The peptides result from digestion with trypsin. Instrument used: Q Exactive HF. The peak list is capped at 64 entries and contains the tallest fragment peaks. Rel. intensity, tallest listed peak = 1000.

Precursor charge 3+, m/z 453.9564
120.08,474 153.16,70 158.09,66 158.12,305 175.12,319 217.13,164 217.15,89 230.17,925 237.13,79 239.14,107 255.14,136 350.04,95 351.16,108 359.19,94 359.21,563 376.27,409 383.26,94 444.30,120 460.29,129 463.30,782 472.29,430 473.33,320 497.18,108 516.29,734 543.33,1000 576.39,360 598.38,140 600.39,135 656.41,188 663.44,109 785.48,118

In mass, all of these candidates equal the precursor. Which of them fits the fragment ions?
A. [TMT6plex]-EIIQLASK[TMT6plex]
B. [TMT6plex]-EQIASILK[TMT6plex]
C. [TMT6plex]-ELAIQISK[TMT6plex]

The answer is C, [TMT6plex]-ELAIQISK[TMT6plex]. Matched ions (b and y): 4 for A, 2 for B and 7 for C.

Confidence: very strong
Annotated peaks:
* 376.27 = y1
* 463.30 = y2
* 576.39 = y3
* 359.21 = b1
* 472.29 = b2
* 543.33 = b3
* 656.41 = b4
* 444.30 = a2
* 230.17 = cleaved tag